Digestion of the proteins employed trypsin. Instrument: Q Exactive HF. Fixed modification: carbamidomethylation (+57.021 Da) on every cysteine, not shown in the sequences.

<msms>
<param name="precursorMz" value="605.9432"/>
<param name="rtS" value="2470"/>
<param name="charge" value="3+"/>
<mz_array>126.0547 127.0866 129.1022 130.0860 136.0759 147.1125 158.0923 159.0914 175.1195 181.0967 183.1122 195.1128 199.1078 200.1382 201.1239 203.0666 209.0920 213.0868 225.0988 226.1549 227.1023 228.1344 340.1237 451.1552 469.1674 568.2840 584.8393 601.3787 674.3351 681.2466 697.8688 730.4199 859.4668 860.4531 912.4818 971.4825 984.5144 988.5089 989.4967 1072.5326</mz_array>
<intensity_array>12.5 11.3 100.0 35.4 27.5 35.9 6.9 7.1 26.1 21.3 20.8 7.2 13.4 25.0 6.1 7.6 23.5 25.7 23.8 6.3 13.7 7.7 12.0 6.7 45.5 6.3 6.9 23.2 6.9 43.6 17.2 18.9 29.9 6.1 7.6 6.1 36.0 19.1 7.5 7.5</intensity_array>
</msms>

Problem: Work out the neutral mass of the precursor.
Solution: That works out to 1814.808 Da: (m/z − 1.00728) × 3.

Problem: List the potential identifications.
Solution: HSDEPDFEEEIRNAK
Confidence: very strong

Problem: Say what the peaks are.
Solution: 147.1125 (y_1); 601.3787 (y_5); 730.4199 (y_6); 859.4668 (y_7); 988.5089 (y_8); 568.2840 (y_9^2+); 674.3351 (y_11^2+); 225.0988 (b_2); 340.1237 (b_3); 469.1674 (b_4); 681.2466 (b_6); 129.1022 (y_1-18); 130.0860 (y_1-17); 200.1382 (y_2-18); 201.1239 (y_2-17); 971.4825 (y_8-17); 451.1552 (b_4-18); 199.1078 (int EP-28); 203.0666 (int SD); 209.0920 (int EP-18); 213.0868 (int PD); 227.1023 (int EP)

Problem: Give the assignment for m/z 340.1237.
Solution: m/z: 340.1237 | Ion: b_3 | Description: the first 3 residues (HSD), charge 1+

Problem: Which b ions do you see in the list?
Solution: b2, b3, b4 and b6.

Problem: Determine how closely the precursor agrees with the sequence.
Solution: By calculation the m/z is 605.9430, which means an error of +0.4 ppm.